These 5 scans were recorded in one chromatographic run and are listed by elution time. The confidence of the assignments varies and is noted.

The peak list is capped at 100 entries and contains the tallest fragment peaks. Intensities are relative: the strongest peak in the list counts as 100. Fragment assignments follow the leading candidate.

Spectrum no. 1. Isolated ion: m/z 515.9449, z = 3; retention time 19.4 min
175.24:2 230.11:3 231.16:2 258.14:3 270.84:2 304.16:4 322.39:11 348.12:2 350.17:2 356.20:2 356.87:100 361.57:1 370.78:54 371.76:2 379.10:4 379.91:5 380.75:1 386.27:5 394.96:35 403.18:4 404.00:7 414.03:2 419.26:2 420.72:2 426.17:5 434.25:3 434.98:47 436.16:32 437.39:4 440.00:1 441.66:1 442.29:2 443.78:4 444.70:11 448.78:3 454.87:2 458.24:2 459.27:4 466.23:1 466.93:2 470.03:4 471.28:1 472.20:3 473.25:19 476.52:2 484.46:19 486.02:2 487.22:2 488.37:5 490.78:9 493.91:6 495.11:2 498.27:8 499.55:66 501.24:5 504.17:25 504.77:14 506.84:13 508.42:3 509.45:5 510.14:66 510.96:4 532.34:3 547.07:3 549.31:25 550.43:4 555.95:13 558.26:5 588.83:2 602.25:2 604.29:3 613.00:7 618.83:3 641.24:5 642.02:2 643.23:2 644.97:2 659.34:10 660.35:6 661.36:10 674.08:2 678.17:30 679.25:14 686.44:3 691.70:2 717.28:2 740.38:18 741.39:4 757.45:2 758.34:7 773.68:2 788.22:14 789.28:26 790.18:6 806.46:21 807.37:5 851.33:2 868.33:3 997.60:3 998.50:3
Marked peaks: 434.98: y3 | 661.36: y5 | 758.34: y6 | 379.91: y6 2+ | 788.22: b6 | 394.96: b6 2+ | 998.50: b8 | 499.55: b8 2+ | 686.44: b11 2+ | 490.78: b8-H2O 2+ | 510.14: precursor-H2O 3+
Assignment: (ac)-M(ox)NRVNDPLIFIR
Chance of being right: 70%

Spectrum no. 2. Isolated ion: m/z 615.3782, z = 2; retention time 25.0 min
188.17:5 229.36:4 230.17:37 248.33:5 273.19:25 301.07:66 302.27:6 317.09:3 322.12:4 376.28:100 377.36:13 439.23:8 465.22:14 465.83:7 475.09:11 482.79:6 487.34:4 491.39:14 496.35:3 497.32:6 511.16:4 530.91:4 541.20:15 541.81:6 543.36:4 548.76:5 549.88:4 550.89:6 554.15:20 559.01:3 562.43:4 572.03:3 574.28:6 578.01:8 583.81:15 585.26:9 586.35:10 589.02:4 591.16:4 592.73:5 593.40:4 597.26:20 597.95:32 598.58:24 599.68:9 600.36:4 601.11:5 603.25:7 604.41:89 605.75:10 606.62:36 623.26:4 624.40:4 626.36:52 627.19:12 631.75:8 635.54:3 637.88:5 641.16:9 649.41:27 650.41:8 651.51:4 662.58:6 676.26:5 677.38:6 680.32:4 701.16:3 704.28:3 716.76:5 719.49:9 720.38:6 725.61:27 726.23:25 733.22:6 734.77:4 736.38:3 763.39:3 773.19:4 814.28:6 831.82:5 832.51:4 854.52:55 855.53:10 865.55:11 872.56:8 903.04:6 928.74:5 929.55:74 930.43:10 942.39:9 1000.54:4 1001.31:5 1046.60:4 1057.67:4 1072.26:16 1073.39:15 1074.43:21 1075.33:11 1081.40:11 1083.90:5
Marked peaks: 376.28: y1 | 491.39: y2 | 604.41: y3 | 719.49: y4 | 832.51: y5 | 929.55: y6 | 465.22: y6 2+ | 301.07: b1 | 626.36: b4 | 854.52: b6 | 586.35: y3-H2O | 273.19: a1 | 606.62: precursor-H2O 2+ | 377.36: y1 isotope | 627.19: b4 isotope | 855.53: b6 isotope | 930.43: y6 isotope
Assignment: (tmt)-APLDLDK(tmt)
Chance of being right: 85%
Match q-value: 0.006; Taxon: Homo sapiens

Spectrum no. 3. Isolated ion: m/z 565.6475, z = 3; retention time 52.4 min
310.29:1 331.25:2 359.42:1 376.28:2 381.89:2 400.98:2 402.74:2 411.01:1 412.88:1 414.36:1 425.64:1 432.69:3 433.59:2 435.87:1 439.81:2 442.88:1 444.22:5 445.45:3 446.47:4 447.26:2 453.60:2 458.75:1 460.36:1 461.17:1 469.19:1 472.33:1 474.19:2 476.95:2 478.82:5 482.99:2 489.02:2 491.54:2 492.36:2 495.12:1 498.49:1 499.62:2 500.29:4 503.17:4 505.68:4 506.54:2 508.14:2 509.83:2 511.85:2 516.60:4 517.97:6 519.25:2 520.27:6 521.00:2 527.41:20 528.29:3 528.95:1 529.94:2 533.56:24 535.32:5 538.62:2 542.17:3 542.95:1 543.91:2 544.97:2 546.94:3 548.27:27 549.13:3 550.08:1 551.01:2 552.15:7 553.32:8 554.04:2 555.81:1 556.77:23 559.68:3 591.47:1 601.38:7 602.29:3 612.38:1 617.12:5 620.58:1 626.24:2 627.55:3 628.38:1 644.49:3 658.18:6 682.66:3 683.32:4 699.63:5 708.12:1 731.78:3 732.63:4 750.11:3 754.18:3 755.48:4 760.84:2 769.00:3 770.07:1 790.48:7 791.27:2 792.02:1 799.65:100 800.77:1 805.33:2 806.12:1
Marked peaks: no assignments
Assignment: no reliable match

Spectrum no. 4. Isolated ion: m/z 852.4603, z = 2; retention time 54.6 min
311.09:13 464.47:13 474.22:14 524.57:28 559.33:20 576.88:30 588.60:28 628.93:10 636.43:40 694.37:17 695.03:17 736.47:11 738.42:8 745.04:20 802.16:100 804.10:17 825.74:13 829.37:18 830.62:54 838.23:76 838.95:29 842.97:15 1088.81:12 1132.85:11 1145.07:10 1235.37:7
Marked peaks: no assignments
Assignment: no peptide assigned

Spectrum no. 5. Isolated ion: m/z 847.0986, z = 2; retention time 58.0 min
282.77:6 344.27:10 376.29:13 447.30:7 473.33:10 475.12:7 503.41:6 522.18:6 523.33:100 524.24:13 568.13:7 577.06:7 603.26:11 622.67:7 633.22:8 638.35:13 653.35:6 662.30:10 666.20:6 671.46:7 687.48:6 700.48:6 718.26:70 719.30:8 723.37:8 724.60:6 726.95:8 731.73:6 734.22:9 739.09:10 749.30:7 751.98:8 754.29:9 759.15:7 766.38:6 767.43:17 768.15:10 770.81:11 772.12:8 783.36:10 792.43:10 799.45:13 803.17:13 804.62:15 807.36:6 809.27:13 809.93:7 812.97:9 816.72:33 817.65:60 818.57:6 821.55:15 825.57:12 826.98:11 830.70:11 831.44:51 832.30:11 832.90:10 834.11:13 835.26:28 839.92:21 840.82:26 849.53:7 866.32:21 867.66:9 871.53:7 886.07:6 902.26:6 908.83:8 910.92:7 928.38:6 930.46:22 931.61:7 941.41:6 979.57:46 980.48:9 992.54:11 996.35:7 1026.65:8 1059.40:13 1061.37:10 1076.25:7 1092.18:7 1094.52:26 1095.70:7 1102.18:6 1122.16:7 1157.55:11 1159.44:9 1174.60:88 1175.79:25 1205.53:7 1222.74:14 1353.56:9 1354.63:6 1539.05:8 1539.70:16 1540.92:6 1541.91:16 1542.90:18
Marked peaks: no assignments
Assignment: unidentified

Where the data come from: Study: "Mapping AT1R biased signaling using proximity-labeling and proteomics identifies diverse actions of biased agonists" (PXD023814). Source organism: Homo sapiens. Recorded for this sample: material: cells (streptavidin-enriched proximity-labeled proteins); genotype: doxycycline-inducible AT1R-APEX overexpression; extract: biotin-streptavidin enrichment; method: TMT multiplexed labeling, Orbitrap. enzyme=trypsin. MS2 fragmentation method: CID. Fragments were measured at unit resolution, so match them within 0.5 m/z.